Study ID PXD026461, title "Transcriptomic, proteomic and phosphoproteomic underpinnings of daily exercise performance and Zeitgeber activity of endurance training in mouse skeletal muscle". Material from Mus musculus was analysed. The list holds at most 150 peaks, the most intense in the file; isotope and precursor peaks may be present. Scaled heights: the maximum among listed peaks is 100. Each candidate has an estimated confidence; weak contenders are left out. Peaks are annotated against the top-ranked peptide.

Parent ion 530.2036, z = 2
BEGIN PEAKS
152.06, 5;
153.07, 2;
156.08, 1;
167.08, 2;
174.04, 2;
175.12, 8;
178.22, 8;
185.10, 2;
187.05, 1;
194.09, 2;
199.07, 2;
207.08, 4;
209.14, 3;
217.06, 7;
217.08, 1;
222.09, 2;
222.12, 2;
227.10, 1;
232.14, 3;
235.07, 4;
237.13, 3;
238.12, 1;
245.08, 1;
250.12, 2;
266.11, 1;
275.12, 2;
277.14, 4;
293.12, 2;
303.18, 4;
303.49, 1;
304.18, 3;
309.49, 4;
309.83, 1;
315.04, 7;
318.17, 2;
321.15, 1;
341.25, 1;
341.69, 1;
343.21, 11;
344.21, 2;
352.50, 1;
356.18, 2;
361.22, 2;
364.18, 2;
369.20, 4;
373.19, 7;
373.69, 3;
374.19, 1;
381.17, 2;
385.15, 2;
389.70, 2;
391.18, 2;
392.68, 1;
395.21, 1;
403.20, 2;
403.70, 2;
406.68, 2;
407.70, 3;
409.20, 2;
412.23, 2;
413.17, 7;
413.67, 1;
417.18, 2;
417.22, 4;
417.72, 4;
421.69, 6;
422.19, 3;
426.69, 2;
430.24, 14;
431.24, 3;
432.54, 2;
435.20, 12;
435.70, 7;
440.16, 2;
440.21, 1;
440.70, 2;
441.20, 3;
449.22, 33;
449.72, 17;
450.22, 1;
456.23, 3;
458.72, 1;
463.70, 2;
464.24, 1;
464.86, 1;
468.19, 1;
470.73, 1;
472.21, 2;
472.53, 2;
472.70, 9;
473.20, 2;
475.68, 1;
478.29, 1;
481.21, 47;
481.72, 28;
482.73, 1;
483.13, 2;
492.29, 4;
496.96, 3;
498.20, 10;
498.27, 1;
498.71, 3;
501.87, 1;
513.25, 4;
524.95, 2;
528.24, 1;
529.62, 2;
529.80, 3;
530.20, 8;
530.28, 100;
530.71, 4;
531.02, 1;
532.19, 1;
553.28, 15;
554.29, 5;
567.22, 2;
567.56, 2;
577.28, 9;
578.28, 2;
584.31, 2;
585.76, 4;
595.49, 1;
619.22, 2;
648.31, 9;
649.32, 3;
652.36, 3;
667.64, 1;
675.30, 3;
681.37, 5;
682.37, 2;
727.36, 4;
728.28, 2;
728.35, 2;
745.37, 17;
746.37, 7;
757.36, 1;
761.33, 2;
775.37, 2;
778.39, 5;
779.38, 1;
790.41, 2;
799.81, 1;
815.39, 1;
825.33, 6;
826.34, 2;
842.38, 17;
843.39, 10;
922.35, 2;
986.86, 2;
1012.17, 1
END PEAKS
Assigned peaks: y(1) +R at 175.12 | y(3) +PA at 343.21 | y(4) +S at 430.24 | y(5) +M(+15.99) at 577.28 | y(6) +A at 648.31 | y(7) +P at 745.37 | y(7)^2 at 373.19 | b(2) +M(+15.99)S(+79.97) at 315.04 | b(4) +PA at 483.13 | y(4)-H2O at 412.23 | y(6)-CH4SO at 584.31 | y(7)-CH4SO at 681.37 | y(7)-H2O at 727.36 | y(7)-H2O^2 at 364.18 | y(8)-H3PO4^2 at 407.70 | b(2)-H3PO4 at 217.06 | b(4)-H3PO4 at 385.15 | b(5)-H3PO4 at 532.19 | b(6)-H3PO4 at 619.22 | parent-H3PO4^2 at 481.21 | parent-CH4SO^2 at 498.20 | parent^2 at 530.20 | y(3) iso1 at 344.21 | y(7)^2 iso1 at 373.69 | y(7)^2 iso2 at 374.19 | y(4) iso1 at 431.24 | parent-H3PO4^2 iso1 at 481.72 | parent-CH4SO^2 iso1 at 498.71 | parent^2 iso1 at 530.71 | y(5) iso1 at 578.28 | y(6) iso1 at 649.32 | y(7)-CH4SO iso1 at 682.37 | y(7)-H2O iso1 at 728.35 | y(7) iso1 at 746.37
Peptide: M(+15.99)S(+79.97)PAM(+15.99)SPAR, 99%
PTMs: oxidation on M1, phosphorylation on S2 and oxidation on M5 | Monoisotopic mass: 1058.3926 Da | Error: +0.0 ppm | Share of listed intensity explained: 34% | Bonds covered: 6 of 8 | Stretches of unproven order: M1-S2, P7-A8